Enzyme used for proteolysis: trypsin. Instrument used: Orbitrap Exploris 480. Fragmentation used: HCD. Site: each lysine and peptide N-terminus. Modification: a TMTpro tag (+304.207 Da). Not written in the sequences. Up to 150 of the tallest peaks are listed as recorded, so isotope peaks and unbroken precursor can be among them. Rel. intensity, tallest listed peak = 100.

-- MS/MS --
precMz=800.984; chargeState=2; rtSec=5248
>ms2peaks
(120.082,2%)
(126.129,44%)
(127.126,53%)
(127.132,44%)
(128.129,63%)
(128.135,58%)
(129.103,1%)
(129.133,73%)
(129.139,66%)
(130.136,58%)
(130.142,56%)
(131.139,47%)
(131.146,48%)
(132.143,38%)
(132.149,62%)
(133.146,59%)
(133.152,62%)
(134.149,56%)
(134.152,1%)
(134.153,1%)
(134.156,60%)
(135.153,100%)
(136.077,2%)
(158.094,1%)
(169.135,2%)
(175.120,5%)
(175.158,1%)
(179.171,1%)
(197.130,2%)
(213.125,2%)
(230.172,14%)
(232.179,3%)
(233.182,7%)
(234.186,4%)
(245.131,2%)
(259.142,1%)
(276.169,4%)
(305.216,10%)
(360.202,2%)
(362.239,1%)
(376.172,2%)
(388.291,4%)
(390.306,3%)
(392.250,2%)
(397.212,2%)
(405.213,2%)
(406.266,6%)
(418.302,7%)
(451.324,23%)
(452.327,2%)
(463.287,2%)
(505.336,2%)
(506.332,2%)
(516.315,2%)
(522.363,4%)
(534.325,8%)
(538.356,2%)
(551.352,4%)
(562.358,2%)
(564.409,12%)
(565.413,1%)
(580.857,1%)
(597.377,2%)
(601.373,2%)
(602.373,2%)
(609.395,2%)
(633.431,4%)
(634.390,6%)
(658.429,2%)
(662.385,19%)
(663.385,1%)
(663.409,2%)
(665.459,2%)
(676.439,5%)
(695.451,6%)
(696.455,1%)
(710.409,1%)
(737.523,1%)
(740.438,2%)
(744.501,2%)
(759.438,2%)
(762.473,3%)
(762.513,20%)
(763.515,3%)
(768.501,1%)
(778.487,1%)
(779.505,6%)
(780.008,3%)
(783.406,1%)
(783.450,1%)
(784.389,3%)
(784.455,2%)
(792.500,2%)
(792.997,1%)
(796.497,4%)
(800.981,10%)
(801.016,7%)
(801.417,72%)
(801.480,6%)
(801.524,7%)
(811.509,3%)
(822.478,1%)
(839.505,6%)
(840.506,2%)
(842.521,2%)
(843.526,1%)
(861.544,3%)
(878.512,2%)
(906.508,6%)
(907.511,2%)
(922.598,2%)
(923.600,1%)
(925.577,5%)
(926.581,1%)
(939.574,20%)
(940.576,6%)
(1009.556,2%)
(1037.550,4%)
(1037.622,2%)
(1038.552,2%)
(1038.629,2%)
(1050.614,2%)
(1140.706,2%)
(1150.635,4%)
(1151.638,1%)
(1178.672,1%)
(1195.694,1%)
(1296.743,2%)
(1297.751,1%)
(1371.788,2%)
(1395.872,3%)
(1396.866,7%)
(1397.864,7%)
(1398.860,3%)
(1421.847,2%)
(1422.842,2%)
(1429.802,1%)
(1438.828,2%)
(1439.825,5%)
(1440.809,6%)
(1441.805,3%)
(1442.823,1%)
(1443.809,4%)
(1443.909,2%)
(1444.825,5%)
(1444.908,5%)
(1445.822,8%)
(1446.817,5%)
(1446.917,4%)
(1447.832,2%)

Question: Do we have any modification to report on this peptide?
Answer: No, none to report.

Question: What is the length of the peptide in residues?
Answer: 8 residues in total.

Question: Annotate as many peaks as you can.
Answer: 451.32 = y1; 564.41 = y2; 695.45 = y3; 842.52 = y4; 939.57 = y5; 1195.69 = y7; 406.27 = b1; 534.33 = b2; 662.39 = b3; 759.44 = b4; 906.51 = b5; 1037.55 = b6; 1150.64 = b7; 1050.61 = y6-NH3; 1178.67 = y7-NH3; 516.32 = b2-H2O; 506.33 = a2; 634.39 = a3; 878.51 = a5; 1009.56 = a6; 800.98 = prec²⁺; 376.17 = int(PFM); 120.08 = immonium F; 305.22 = cleaved tag; 126.13 = reporter; 127.13 = reporter; 127.13 = reporter; 128.13 = reporter; 128.14 = reporter; 129.13 = reporter; 129.14 = reporter; 130.14 = reporter; 130.14 = reporter; 131.14 = reporter; 131.15 = reporter; 132.14 = reporter; 132.15 = reporter; 133.15 = reporter; 133.15 = reporter; 134.15 = reporter; 134.15 = reporter; 134.15 = reporter; 134.16 = reporter; 135.15 = reporter; 452.33 = y1+i; 565.41 = y2+i; 663.39 = b3+i; 696.46 = y3+i; 801.48 = prec²⁺+i; 843.53 = y4+i; 907.51 = b5+i; 940.58 = y5+i; 1038.55 = b6+i; 1151.64 = b7+i

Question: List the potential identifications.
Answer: TQQPFMLK
Assignment confidence: 90%

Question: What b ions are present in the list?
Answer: b1, b2, b3, b4, b5, b6 and b7.

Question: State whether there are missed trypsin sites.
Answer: No missed cleavages.

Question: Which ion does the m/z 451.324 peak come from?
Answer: The m/z 451.324 peak is y1, meaning the last residue (K), charge 1+.